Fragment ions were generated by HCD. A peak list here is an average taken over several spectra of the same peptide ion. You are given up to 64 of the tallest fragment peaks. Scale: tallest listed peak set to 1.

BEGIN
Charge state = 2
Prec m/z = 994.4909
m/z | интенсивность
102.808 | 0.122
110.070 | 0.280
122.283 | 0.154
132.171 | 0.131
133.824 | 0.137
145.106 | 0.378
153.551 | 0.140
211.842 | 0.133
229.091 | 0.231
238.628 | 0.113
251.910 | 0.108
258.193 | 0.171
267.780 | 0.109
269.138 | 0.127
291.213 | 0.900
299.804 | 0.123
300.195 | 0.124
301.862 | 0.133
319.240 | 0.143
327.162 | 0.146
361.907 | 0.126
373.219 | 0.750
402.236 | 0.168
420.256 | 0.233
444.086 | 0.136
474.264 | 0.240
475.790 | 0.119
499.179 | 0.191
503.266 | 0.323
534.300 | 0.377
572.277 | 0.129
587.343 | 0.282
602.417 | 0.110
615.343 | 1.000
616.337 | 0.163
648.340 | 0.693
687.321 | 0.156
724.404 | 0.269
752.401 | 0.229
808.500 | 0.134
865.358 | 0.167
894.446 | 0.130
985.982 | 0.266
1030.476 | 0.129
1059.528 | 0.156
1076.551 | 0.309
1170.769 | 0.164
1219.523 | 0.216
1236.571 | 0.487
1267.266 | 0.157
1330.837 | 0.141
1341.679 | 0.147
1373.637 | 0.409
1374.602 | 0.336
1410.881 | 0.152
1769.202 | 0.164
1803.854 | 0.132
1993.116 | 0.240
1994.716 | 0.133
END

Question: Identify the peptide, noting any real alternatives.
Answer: [+144.1021]-LDEIHC[+57.0215]SNNINNEK[+144.1021]
Probability: 0.99

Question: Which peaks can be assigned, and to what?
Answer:
615.343: b4
291.213: y1
373.219: b2
648.340: y4
1236.571: y9
1373.637: y10
145.106: whole tag
534.300: y3
1076.551: y8
587.343: a4
110.070: immonium H
724.404: a5
985.982: p-NH3++
474.264: a3
420.256: y2
229.091: int NN
752.401: b5
258.193: b1
616.337: b4 M+1
1059.528: y8-NH3
687.321: y10++